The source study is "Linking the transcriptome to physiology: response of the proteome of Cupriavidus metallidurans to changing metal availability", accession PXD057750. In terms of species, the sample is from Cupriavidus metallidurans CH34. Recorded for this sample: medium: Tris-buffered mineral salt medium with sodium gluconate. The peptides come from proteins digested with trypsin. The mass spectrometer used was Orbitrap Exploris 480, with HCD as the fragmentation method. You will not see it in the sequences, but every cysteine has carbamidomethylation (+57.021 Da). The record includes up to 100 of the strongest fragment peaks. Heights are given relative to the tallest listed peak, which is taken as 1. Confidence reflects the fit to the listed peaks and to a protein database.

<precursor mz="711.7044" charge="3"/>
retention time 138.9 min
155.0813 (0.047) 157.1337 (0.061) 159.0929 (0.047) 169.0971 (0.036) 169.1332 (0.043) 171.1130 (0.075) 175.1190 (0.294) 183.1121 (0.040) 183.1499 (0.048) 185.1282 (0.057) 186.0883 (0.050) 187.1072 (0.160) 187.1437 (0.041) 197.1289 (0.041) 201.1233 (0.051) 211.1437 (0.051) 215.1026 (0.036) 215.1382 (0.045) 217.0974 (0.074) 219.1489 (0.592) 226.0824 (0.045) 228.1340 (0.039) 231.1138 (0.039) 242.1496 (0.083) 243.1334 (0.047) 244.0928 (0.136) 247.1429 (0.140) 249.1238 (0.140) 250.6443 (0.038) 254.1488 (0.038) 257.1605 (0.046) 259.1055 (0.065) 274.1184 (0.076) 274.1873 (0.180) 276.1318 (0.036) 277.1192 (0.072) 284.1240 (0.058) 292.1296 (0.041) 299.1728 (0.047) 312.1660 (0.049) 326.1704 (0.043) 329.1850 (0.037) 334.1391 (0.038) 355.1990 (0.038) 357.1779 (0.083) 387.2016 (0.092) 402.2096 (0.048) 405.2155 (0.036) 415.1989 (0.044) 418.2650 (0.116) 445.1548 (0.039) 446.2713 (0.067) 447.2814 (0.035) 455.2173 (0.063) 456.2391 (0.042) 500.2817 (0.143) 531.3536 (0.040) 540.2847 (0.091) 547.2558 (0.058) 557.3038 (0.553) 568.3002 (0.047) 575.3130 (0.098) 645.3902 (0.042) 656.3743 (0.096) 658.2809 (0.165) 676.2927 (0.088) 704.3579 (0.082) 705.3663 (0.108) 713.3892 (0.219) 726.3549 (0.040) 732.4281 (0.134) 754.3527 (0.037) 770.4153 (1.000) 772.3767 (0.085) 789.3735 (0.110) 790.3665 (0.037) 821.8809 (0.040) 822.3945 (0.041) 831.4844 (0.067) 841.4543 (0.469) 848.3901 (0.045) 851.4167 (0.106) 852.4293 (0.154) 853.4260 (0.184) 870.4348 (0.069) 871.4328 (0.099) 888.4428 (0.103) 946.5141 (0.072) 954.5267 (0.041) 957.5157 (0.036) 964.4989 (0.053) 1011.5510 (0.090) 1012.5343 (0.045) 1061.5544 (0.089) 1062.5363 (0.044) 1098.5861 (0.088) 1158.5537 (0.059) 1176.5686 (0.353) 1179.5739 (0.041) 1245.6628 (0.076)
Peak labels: y1 +R 175.1190; y2 +V 274.1873; y4 +PE 500.2817; y4^2 250.6443; y5 +G 557.3038; y6 +V 656.3743; y7 +G 713.3892; y8 +G 770.4153; y9 +A 841.4543; y10 +L 954.5267; y11 +G 1011.5510; y12 +S 1098.5861; y13 +F 1245.6628; b2 +EF 277.1192; b3 +G 334.1391; b5 +VN 547.2558; b6 +E 676.2927; b7 +I 789.3735; b8 +V 888.4428; b11 +FSG 1179.5739; y2-NH3 257.1605; y5-NH3 540.2847; b2-H2O 259.1055; b4-H2O 415.1989; b6-H2O 658.2809; b8-H2O 870.4348; b8-NH3 871.4328; a2 249.1238; internal GP 155.0813; internal LA-CO 157.1337; internal GL 171.1130; internal LA 185.1282; internal AGG 186.0883; internal EI-CO 215.1382; internal VF-CO 219.1489; internal NE-H2O 226.0824; internal GLA 242.1496; internal EI 243.1334; internal NE 244.0928; internal VF 247.1429; internal VGP 254.1488; internal FSG-H2O 274.1184; internal GPE 284.1240; internal FSG 292.1296; internal GLAG 299.1728; internal PEV 326.1704; internal NEI 357.1779; internal FSGL 405.2155
Rank 1: EFGVNEIVFSGLAGGVGPEVR
Confidence in the match: very high
Also possible: none in contention
Modifications: none | Formula: C96H149N25O30 | Matched intensity: 64% | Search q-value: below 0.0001 | Protein match: adenosylhomocysteine nucleosidase (mtnN, Q1LIF6) | Precursor neutral mass: 2132.091 Da | Order not shown by the fragments: E1-F2, V4-N5, P18-E19